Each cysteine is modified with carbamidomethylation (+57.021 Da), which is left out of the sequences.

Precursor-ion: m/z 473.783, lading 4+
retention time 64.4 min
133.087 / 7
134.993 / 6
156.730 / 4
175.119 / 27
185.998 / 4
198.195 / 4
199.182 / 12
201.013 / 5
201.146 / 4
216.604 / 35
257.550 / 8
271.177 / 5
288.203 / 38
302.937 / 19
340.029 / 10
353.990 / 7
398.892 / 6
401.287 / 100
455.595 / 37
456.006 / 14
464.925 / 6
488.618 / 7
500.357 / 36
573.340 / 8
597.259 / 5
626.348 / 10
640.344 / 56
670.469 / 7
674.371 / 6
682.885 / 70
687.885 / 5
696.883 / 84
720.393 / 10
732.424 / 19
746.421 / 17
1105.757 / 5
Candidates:
#1 [-17.0265]-QAEREEKRVLGLVLLR (90%)
Modified residues: cyclisation to pyroglutamate on the N-terminus | Molecular formula: C83H146N26O24 | Calculated monoisotopic mass: 1891.1003 Da | Bonds covered: 7 of 15 | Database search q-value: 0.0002 | Protein: Small nuclear ribonucleoprotein-associated proteins B and B' (SNRPB, P14678) | Location: 58-73 | Protein's organism: Homo sapiens | Residues whose order the peaks leave open: Q1-E5, E6-L10
Explained peaks:
133.087 / 7 [unassigned]
134.993 / 6 [unassigned]
156.730 / 4 [unassigned]
175.119 / 27 [y(1)]
185.998 / 4 [unassigned]
198.195 / 4 [unassigned]
199.182 / 12 [unassigned]
201.013 / 5 [unassigned]
201.146 / 4 [y(3)++]
216.604 / 35 [unassigned]
257.550 / 8 [unassigned]
271.177 / 5 [y(2)-NH3]
288.203 / 38 [y(2)]
302.937 / 19 [unassigned]
340.029 / 10 [unassigned]
353.990 / 7 [unassigned]
398.892 / 6 [unassigned]
401.287 / 100 [y(3)]
455.595 / 37 [unassigned]
456.006 / 14 [unassigned]
464.925 / 6 [b(12)+++]
488.618 / 7 [unassigned]
500.357 / 36 [y(4)]
573.340 / 8 [b(15)+++]
597.259 / 5 [b(5)]
626.348 / 10 [unassigned]
640.344 / 56 [b(11)++]
670.469 / 7 [y(6)]
674.371 / 6 [unassigned]
682.885 / 70 [unassigned]
687.885 / 5 [b(12)-H2O++]
696.883 / 84 [b(12)++]
720.393 / 10 [unassigned]
732.424 / 19 [unassigned]
746.421 / 17 [b(13)++]
1105.757 / 5 [unassigned]

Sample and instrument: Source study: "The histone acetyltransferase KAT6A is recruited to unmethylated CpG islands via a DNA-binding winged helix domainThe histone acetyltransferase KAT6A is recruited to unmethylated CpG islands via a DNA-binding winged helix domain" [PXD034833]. Organism of origin: Homo sapiens. Experimental condition: strain: HEK293; material: cells; extract: FLAG immunoprecipitation. Digestion protease: trypsin. Mass spectrometer: Q Exactive HF. Fragmentation method: HCD.